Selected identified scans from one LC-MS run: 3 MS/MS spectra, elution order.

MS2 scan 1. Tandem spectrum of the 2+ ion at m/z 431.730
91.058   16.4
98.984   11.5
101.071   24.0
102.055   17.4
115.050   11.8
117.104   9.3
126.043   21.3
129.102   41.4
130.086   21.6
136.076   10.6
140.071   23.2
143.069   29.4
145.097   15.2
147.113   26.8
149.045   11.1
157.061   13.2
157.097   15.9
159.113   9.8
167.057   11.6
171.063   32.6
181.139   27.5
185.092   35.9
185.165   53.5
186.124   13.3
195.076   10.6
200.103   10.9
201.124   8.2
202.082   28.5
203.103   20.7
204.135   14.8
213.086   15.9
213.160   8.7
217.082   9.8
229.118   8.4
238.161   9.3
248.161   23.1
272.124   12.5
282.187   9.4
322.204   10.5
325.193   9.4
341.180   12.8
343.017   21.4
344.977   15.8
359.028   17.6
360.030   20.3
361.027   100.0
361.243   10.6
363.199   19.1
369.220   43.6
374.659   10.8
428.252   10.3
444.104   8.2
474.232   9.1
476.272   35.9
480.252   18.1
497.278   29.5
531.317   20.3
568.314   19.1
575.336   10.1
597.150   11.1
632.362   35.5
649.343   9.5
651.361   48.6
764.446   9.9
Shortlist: {"ETGVDLTK": "very likely"}
Theoretical neutral mass: 861.4444 Da | Intensity explained: 21% | Source protein: Stress-70 protein, mitochondrial (HSPA9, P38646) | Order taken from the database: E1-T2
Assigned peaks:
91.058   16.4 = unknown
98.984   11.5 = unknown
101.071   24.0 = unknown
102.055   17.4 = a1
115.050   11.8 = unknown
117.104   9.3 = unknown
126.043   21.3 = unknown
129.102   41.4 = y1-H2O
130.086   21.6 = y1-NH3
136.076   10.6 = unknown
140.071   23.2 = unknown
143.069   29.4 = unknown
145.097   15.2 = unknown
147.113   26.8 = y1
149.045   11.1 = unknown
157.061   13.2 = unknown
157.097   15.9 = unknown
159.113   9.8 = unknown
167.057   11.6 = unknown
171.063   32.6 = unknown
181.139   27.5 = unknown
185.092   35.9 = unknown
185.165   53.5 = unknown
186.124   13.3 = unknown
195.076   10.6 = unknown
200.103   10.9 = unknown
201.124   8.2 = unknown
202.082   28.5 = unknown
203.103   20.7 = a2
204.135   14.8 = unknown
213.086   15.9 = b2-H2O
213.160   8.7 = unknown
217.082   9.8 = unknown
229.118   8.4 = unknown
238.161   9.3 = unknown
248.161   23.1 = y2
272.124   12.5 = unknown
282.187   9.4 = unknown
322.204   10.5 = unknown
325.193   9.4 = unknown
341.180   12.8 = unknown
343.017   21.4 = unknown
344.977   15.8 = unknown
359.028   17.6 = unknown
360.030   20.3 = unknown
361.027   100.0 = unknown
361.243   10.6 = y3
363.199   19.1 = unknown
369.220   43.6 = unknown
374.659   10.8 = unknown
428.252   10.3 = unknown
444.104   8.2 = unknown
474.232   9.1 = unknown
476.272   35.9 = y4
480.252   18.1 = unknown
497.278   29.5 = unknown
531.317   20.3 = unknown
568.314   19.1 = unknown
575.336   10.1 = y5
597.150   11.1 = unknown
632.362   35.5 = y6
649.343   9.5 = unknown
651.361   48.6 = unknown
764.446   9.9 = unknown

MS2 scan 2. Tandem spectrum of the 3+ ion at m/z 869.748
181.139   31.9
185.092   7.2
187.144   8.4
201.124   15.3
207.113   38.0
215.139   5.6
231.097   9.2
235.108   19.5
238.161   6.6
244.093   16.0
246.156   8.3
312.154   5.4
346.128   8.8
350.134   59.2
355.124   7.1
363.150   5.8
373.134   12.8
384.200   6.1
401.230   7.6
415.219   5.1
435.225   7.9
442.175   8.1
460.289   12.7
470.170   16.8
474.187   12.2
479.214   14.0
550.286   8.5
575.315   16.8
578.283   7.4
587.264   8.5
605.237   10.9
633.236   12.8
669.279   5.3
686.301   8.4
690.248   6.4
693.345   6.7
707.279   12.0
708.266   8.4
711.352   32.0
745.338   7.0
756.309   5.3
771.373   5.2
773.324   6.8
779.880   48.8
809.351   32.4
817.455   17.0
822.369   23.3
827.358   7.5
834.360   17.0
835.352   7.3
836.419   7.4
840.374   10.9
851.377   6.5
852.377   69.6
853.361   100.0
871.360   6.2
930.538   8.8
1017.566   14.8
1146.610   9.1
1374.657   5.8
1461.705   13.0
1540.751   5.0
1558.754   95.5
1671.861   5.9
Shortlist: {"YADLTEDQLPSC[+125.0477]ESLK[+114.0429]DTIAR": "very likely"}
Source protein: Phosphoglycerate mutase 1 (PGAM1, P18669)
Assigned peaks:
181.139   31.9 = unknown
185.092   7.2 = unknown
187.144   8.4 = unknown
201.124   15.3 = unknown
207.113   38.0 = a2
215.139   5.6 = unknown
231.097   9.2 = unknown
235.108   19.5 = b2
238.161   6.6 = unknown
244.093   16.0 = unknown
246.156   8.3 = y2
312.154   5.4 = unknown
346.128   8.8 = int. TED
350.134   59.2 = b3
355.124   7.1 = int. EDQ-H2O
363.150   5.8 = unknown
373.134   12.8 = int. EDQ
384.200   6.1 = unknown
401.230   7.6 = unknown
415.219   5.1 = unknown
435.225   7.9 = unknown
442.175   8.1 = unknown
460.289   12.7 = y4
470.170   16.8 = unknown
474.187   12.2 = int. TEDQ
479.214   14.0 = unknown
550.286   8.5 = unknown
575.315   16.8 = y5
578.283   7.4 = unknown
587.264   8.5 = unknown
605.237   10.9 = unknown
633.236   12.8 = unknown
669.279   5.3 = unknown
686.301   8.4 = unknown
690.248   6.4 = unknown
693.345   6.7 = unknown
707.279   12.0 = unknown
708.266   8.4 = unknown
711.352   32.0 = unknown
745.338   7.0 = unknown
756.309   5.3 = unknown
771.373   5.2 = y12-NH3^2
773.324   6.8 = unknown
779.880   48.8 = y12^2
809.351   32.4 = unknown
817.455   17.0 = y6
822.369   23.3 = unknown
827.358   7.5 = unknown
834.360   17.0 = unknown
835.352   7.3 = unknown
836.419   7.4 = y13^2
840.374   10.9 = unknown
851.377   6.5 = unknown
852.377   69.6 = unknown
853.361   100.0 = unknown
871.360   6.2 = unknown
930.538   8.8 = y7
1017.566   14.8 = y8
1146.610   9.1 = y9
1374.657   5.8 = y10
1461.705   13.0 = y11
1540.751   5.0 = y12-H2O
1558.754   95.5 = y12
1671.861   5.9 = unknown

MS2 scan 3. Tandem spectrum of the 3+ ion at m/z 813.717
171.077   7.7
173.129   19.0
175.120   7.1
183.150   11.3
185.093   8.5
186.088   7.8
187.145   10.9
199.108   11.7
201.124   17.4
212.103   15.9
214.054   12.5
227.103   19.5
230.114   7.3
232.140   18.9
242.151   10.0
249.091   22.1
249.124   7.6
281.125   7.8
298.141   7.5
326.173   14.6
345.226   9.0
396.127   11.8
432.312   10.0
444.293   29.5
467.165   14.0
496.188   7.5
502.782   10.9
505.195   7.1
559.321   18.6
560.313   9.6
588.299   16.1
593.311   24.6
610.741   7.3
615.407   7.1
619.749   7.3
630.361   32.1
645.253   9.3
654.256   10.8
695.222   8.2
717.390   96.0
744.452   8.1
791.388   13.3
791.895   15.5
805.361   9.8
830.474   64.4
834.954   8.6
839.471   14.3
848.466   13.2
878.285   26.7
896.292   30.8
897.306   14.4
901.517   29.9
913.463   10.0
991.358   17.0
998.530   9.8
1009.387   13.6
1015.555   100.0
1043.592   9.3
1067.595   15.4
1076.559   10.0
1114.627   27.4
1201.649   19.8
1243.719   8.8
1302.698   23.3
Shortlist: {"TM[+15.9949]M[+15.9949]AC[+125.0477]GGSIQTSVNALSADVLGR": "very likely"}
Source protein: T-complex protein 1 subunit eta (CCT7, Q99832)
Assigned peaks:
171.077   7.7 = unknown
173.129   19.0 = int. SI-CO
175.120   7.1 = y1
183.150   11.3 = unknown
185.093   8.5 = b2-CH4SO
186.088   7.8 = int. NA
187.145   10.9 = unknown
199.108   11.7 = unknown
201.124   17.4 = int. SI
212.103   15.9 = int. QT-H2O
214.054   12.5 = unknown
227.103   19.5 = unknown
230.114   7.3 = int. QT
232.140   18.9 = y2
242.151   10.0 = int. IQ
249.091   22.1 = b2
249.124   7.6 = unknown
281.125   7.8 = unknown
298.141   7.5 = unknown
326.173   14.6 = unknown
345.226   9.0 = y3
396.127   11.8 = b3
432.312   10.0 = unknown
444.293   29.5 = y4
467.165   14.0 = b4
496.188   7.5 = unknown
502.782   10.9 = unknown
505.195   7.1 = unknown
559.321   18.6 = y5
560.313   9.6 = unknown
588.299   16.1 = unknown
593.311   24.6 = unknown
610.741   7.3 = unknown
615.407   7.1 = unknown
619.749   7.3 = unknown
630.361   32.1 = y6
645.253   9.3 = unknown
654.256   10.8 = unknown
695.222   8.2 = b5
717.390   96.0 = y7
744.452   8.1 = unknown
791.388   13.3 = unknown
791.895   15.5 = unknown
805.361   9.8 = unknown
830.474   64.4 = y8
834.954   8.6 = unknown
839.471   14.3 = unknown
848.466   13.2 = unknown
878.285   26.7 = b8-H2O
896.292   30.8 = b8
897.306   14.4 = unknown
901.517   29.9 = y9
913.463   10.0 = unknown
991.358   17.0 = b9-H2O
998.530   9.8 = y10-NH3
1009.387   13.6 = b9
1015.555   100.0 = y10
1043.592   9.3 = unknown
1067.595   15.4 = unknown
1076.559   10.0 = unknown
1114.627   27.4 = y11
1201.649   19.8 = y12
1243.719   8.8 = unknown
1302.698   23.3 = y13

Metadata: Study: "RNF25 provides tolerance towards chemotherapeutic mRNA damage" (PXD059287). The sample is from Homo sapiens. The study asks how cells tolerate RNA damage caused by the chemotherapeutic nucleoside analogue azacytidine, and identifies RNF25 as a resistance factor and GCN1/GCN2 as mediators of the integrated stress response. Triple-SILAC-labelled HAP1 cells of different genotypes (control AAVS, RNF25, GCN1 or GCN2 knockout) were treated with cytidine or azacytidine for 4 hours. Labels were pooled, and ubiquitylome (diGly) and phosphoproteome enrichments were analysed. Conditions of this sample: strain: HAP1; material: cells; dose: 5 µM; time: 4 hours; extract: diGly (ubiquitin remnant) peptide enrichment. The peptides come from proteins digested with trypsin. Mass spectrometer: Q Exactive Plus. Fragmentation method: HCD.